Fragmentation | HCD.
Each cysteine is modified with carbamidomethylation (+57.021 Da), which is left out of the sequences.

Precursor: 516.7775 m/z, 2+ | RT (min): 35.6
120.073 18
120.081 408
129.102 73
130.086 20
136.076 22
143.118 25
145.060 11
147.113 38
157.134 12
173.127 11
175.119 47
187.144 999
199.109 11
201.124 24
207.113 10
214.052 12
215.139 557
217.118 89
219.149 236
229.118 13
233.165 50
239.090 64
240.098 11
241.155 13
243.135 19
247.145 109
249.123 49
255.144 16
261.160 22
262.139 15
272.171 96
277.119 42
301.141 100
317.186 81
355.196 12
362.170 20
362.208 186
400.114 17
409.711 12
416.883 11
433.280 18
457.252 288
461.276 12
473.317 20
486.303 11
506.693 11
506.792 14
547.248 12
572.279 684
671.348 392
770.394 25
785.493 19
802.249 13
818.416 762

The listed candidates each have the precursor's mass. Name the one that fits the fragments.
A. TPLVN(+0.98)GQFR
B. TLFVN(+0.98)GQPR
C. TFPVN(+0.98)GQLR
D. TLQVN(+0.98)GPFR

Answer: B (TLFVN(+0.98)GQPR).

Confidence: 99%
Matched peaks: [(175.119, "y1"), (272.171, "y2"), (457.252, "y4"), (572.279, "y5"), (671.348, "y6"), (818.416, "y7"), (409.711, "y7++"), (215.139, "b2"), (362.208, "b3"), (461.276, "b4"), (255.144, "y2-NH3"), (187.144, "a2"), (433.280, "a4"), (219.149, "int FV-CO"), (233.165, "int LF-CO"), (247.145, "int FV"), (261.160, "int LF"), (362.170, "int FVN(+0.98)"), (120.081, "imm F")]